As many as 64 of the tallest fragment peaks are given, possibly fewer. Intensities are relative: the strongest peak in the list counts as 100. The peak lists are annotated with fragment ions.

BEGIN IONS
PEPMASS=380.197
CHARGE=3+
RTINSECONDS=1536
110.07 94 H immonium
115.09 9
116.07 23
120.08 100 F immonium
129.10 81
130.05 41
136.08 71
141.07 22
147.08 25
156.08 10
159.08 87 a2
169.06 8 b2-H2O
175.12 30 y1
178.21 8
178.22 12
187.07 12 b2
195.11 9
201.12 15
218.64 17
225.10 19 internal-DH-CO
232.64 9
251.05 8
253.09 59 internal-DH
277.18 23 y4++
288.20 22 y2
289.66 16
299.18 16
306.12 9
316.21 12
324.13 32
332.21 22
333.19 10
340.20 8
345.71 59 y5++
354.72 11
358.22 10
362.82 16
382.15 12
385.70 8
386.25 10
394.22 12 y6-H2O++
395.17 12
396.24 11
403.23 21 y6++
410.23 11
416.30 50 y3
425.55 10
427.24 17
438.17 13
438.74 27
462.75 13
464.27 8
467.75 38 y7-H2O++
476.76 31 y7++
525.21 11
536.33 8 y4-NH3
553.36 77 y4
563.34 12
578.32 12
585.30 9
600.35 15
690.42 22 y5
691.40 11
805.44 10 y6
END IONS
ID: DAFDHHKLR
How sure: confident
Other candidates: n/a
Modified residues: none; Elemental formula: C50H75N17O14; Monoisotopic mass: 1137.5679 Da; Backbone bonds with an ion: 7 of 8; Protein match: Kelch repeat and BTB domain-containing protein 7 (KBTBD7, Q8WVZ9); Neutral mass: 1137.569 Da; Order not fixed by the main ion series: D1-A2

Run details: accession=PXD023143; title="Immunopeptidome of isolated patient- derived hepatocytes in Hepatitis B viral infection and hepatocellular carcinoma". In terms of species, the sample is from Homo sapiens. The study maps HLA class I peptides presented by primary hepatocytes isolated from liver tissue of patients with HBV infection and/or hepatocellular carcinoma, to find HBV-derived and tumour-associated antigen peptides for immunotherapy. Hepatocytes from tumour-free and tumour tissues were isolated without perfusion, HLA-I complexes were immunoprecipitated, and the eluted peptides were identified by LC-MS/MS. Experimental condition: extract: HLA-I bound peptides (immunoprecipitation). The experiment did not involve protease digestion of the sample. Mass spectrometer: Orbitrap Fusion Lumos. Fragmentation method: HCD.